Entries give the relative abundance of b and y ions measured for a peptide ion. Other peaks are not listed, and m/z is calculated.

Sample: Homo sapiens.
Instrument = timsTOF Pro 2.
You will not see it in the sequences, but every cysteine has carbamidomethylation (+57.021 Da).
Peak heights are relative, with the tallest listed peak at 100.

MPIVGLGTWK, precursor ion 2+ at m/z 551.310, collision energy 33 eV
229.101, int 6 "b2"
333.192, int 15 "y2"
342.185, int 8 "b3"
434.240, int 28 "y3"
441.253, int 8 "b4"
491.261, int 36 "y4"
498.274, int 1 "b5"
604.345, int 22 "y5"
611.359, int 10 "b6"
661.367, int 77 "y6"
668.380, int 7 "b7"
760.435, int 100 "y7"
769.428, int 8 "b8"
873.519, int 86 "y8"
970.572, int 91 "y9"

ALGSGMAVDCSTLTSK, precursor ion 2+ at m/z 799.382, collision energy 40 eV
242.150, int 44 "b3"
329.182, int 41 "b4"
335.193, int 56 "y3"
386.203, int 51 "b5"
448.277, int 48 "y4"
517.244, int 40 "b6"
549.324, int 28 "y5"
588.281, int 21 "b7"
636.356, int 35 "y6"
687.349, int 8 "b8"
796.387, int 59 "y7"
802.376, int 19 "b9"
911.414, int 47 "y8"
1010.482, int 100 "y9"
1049.439, int 4 "b11"
1081.519, int 61 "y10"
1212.560, int 31 "y11"
1269.581, int 39 "y12"
1356.613, int 17 "y13"
1413.635, int 21 "y14"

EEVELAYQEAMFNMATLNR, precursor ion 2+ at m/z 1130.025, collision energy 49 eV
289.162, int 100 "y2"
358.161, int 64 "b3"
487.203, int 68 "b4"
503.294, int 67 "y4"
574.331, int 66 "y5"
600.288, int 41 "b5"
671.325, int 59 "b6"
705.371, int 38 "y6"
819.414, int 30 "y7"
834.388, int 48 "b7"
966.483, int 51 "y8"
1097.523, int 37 "y9"
1162.526, int 34 "b10"
1168.560, int 16 "y10"
1297.603, int 6 "y11"

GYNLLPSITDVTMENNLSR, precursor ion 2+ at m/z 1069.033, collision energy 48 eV
335.135, int 100 "b3"
448.219, int 47 "b4"
489.278, int 35 "y4"
561.303, int 48 "b5"
732.363, int 69 "y6"
858.472, int 32 "b8"
863.404, int 64 "y7"
964.452, int 36 "y8"
1063.520, int 32 "y9"
1178.547, int 58 "y10"
1279.595, int 62 "y11"
1576.764, int 46 "y14"

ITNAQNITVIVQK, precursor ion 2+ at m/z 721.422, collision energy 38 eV
329.182, int 80 "b3"
374.240, int 59 "y3"
400.219, int 68 "b4"
487.324, int 66 "y4"
528.278, int 38 "b5"
586.392, int 75 "y5"
642.321, int 81 "b6"
687.440, int 96 "y6"
755.405, int 52 "b7"
800.524, int 54 "y7"
914.567, int 54 "y8"
955.521, int 7 "b9"
1042.625, int 100 "y9"
1068.605, int 46 "b10"
1113.663, int 32 "y10"
1227.706, int 16 "y11"

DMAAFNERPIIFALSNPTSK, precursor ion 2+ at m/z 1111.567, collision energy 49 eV
432.245, int 100 "y4"
546.288, int 51 "y5"
633.320, int 23 "y6"
746.404, int 90 "y7"
817.441, int 75 "y8"
935.404, int 55 "b8"
1077.594, int 51 "y10"
1258.625, int 74 "b11"
1476.730, int 84 "b13"

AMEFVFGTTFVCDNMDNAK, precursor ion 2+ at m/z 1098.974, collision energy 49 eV
332.127, int 77 "b3"
332.193, int 18 "y3"
447.220, int 73 "y4"
479.196, int 72 "b4"
578.260, int 100 "y5"
578.264, int 78 "b5"
692.303, int 45 "y6"
725.333, int 52 "b6"
782.354, int 29 "b7"
883.402, int 46 "b8"
967.361, int 60 "y8"
984.450, int 69 "b9"
1066.429, int 50 "y9"
1213.498, int 45 "y10"
1314.545, int 55 "y11"
1415.593, int 21 "y12"
1472.615, int 22 "y13"
1619.683, int 72 "y14"
1619.687, int 32 "b14"